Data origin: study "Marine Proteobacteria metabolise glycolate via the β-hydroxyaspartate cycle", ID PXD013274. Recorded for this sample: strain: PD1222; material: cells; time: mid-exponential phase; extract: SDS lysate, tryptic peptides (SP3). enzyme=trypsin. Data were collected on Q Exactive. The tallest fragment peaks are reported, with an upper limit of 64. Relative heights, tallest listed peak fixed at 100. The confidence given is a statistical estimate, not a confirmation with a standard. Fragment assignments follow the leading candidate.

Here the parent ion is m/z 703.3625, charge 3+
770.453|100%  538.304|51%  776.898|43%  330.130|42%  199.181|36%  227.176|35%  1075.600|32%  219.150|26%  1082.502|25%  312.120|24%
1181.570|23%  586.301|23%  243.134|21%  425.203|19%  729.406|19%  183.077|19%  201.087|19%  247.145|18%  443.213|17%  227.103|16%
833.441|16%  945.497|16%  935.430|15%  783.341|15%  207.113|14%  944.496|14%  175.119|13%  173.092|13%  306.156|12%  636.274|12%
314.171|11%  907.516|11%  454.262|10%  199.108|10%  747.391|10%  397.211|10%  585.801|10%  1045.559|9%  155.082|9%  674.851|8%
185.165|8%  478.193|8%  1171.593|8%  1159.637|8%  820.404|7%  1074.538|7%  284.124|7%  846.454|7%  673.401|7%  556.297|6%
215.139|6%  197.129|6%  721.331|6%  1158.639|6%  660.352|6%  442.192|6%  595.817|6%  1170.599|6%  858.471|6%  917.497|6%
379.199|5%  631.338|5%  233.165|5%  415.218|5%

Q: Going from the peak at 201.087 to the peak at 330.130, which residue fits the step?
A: gap=129.043; residue=glutamate (E); residue mass=129.043

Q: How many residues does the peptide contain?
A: A total of 20 residues.

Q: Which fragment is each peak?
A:
m/z 175.119: y1+
m/z 673.401: y6+
m/z 770.453: y7+
m/z 907.516: y8+
m/z 454.262: y8++
m/z 1075.600: y10+
m/z 538.304: y10++
m/z 595.817: y11++
m/z 631.338: y12++
m/z 674.851: y13++
m/z 776.898: y15++
m/z 833.441: y16++
m/z 201.087: b2+
m/z 330.130: b3+
m/z 443.213: b4+
m/z 556.297: b5+
m/z 945.497: y18-H2O++
m/z 183.077: b2-H2O+
m/z 312.120: b3-H2O+
m/z 425.203: b4-H2O+
m/z 173.092: a2+
m/z 415.218: a4+
m/z 155.082: PG internal
m/z 197.129: TL-H2O internal
m/z 199.181: LL-CO internal
m/z 215.139: TL internal
m/z 227.176: LL internal
m/z 243.134: EL internal
m/z 284.124: ADP internal
m/z 306.156: PAH internal
m/z 314.171: AEL internal

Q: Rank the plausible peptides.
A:
1) EAELLFGSADPAHPGVTLQR (prob. 0.99)
Probable second peptide in the scan: FVLGAAVSGVEVEK, 2+, precursor 702.89. Ions: b2+ 247.145, y6+ 660.352, y7+ 747.391, y8+ 846.454, y9+ 917.497, y11+ 1045.559, y12+ 1158.639